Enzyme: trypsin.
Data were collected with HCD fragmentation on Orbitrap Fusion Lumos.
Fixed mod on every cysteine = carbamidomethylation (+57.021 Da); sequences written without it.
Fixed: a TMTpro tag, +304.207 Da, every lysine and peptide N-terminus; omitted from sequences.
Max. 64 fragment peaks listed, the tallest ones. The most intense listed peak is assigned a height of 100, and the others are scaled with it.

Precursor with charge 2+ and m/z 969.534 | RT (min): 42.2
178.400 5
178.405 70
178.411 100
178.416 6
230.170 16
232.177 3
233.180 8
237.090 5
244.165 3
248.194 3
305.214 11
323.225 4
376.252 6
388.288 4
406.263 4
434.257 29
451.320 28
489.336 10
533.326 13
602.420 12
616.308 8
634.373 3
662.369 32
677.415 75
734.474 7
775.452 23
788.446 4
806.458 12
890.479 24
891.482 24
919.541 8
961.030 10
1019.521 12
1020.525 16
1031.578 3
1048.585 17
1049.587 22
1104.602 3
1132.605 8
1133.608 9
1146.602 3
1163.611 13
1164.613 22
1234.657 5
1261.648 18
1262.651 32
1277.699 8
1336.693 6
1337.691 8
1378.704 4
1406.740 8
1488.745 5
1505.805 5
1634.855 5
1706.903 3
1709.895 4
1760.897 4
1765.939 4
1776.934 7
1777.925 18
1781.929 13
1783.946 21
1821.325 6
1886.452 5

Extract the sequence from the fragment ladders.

Precursor: m/z 969.534; charge: 2+; neutral mass: 1937.053 Da.

y-ion ladder, read starting at the C-terminus, from H2O plus a proton (19.018):
y1 451.320: +432.302 = K(+304.21)
y3 677.415: +226.095 = maybe E + P; order not shown
y4 806.458: +129.043 = E
y5 919.541: +113.083 = L/I
y6 1048.585: +129.044 = E
y7 1163.611: +115.026 = maybe D
Delta mass, final y ion to intact peptide (MH+): 774.45 = an unassigned stretch

The b ions, taken from the N-terminus, build up from a proton (1.007):
b1 434.257: +433.250 = E with the terminal +304.21
b2 533.326: +99.069 = V
b3 662.369: +129.043 = E
b4 775.452: +113.083 = L/I
b5 890.479: +115.027 = maybe D
b6 1019.521: +129.042 = E
b7 1132.605: +113.084 = L/I
b8 1261.648: +129.043 = E
Last b ion to whole peptide (MH+, less water): 658.40 = an unassigned stretch

That gives EVEL<115.027>ELE<226.095>K; these steps do not settle the rest. Read L as L or I.

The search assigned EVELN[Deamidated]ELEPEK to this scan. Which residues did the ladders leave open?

115.027: N[Deamidated], 115.027 by calculation
226.095: PE, 226.095 by calculation
Total: 1937.049 Da calculated, 1937.053 Da from the precursor.

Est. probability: 99%
Fragment matches:
ion	m/z
y1	451.320
y3	677.415
y4	806.458
y5	919.541
y6	1048.585
y7	1163.611
b1	434.257
b2	533.326
b3	662.369
b4	775.452
b5	890.479
b6	1019.521
b7	1132.605
b8	1261.648
y4-H2O	788.446
a1	406.263
a3	634.373
intact tag	305.214
b5 M+1	891.482
b6 M+1	1020.525
b7 M+1	1133.608